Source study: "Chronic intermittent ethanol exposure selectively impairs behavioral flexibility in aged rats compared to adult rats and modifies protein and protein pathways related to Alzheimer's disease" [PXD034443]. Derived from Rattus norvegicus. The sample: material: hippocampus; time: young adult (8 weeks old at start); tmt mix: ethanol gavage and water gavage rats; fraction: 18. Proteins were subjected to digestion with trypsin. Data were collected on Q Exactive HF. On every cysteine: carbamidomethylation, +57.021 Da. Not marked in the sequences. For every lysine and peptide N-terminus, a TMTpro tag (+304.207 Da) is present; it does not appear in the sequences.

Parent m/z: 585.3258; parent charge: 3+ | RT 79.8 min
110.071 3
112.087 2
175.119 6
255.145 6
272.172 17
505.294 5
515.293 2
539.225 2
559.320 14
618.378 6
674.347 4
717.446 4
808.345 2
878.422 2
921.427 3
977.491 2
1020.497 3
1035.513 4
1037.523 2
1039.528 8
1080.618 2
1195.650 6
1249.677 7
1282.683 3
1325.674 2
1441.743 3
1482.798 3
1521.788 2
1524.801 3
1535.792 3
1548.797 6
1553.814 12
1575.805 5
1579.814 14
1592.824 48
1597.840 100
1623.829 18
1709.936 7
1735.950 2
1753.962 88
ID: AELVVIEDSVTPR with a sodium ion in place of a proton (+21.982 Da) (unlocalised) (prob. 0.90)
Source protein: Paralemmin-1 (Palm, Q920Q0)
Protein positions: 325-337
Neutral mass: 1752.956 Da
Fragment annotation: {"y1": 175.12, "y2": 272.17, "y5": 559.32, "y6": 674.35, "y9": 1037.52, "y11": 1249.68, "b2": 505.29, "b3": 618.38, "b4": 717.45, "b7": 1080.62, "b8": 1195.65, "b9": 1282.68, "b11": 1482.80, "y2-NH3": 255.15, "y7-NH3": 808.35, "y8-NH3": 921.43, "y9-NH3": 1020.50, "p": 1753.96, "imm(R-NH3)": 112.09}